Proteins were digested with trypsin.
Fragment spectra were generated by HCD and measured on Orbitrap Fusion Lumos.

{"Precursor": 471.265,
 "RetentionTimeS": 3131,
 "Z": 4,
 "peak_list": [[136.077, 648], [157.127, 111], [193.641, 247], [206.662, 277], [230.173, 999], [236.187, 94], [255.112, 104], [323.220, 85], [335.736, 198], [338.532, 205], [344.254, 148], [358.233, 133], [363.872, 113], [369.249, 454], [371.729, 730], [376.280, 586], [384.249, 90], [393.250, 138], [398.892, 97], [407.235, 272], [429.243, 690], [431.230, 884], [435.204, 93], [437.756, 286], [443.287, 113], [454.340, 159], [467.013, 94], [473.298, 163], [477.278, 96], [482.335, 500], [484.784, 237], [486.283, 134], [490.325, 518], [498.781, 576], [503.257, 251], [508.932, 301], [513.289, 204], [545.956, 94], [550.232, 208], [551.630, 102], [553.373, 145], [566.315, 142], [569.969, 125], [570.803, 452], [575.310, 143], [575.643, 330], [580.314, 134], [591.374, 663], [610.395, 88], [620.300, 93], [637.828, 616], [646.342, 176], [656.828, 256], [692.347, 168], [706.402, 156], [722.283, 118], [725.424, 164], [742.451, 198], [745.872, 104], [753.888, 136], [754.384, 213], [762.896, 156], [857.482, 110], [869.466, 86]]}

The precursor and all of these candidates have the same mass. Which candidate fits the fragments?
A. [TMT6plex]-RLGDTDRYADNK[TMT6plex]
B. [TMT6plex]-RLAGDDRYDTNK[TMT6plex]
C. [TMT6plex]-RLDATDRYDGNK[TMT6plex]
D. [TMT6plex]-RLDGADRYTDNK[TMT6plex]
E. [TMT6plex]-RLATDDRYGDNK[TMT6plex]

Option B: [TMT6plex]-RLAGDDRYDTNK[TMT6plex]. Ion types: b and y; matched: 5 for A, 18 for B, 5 for C, 14 for D and 6 for E.

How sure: 0.99
Identified fragments:
whole tag 230.173
b9^3 431.230
b5^2 371.729
b6^2 429.243
y3 591.374
imm Y 136.077
b9-NH3^2 637.828
y1 376.280
b7-NH3^2 498.781
y2 490.325
b2-NH3 482.335
y7^2 570.803
y9^2 656.828
b1^2 193.641
b11^2 M+1 754.384
internal-DDRY 550.232
b7^3 338.532
y6^2 513.289
b5 742.451
b9^2 646.342
y10^2 692.347
b5-NH3 725.424
y2-NH3 473.298
y4 706.402
b3-NH3 553.373
b11^2 753.888
b8-NH3^2 580.314
b6 857.482
p-NH3^4 467.013
internal-DRY 435.204
b4-NH3 610.395
y5 869.466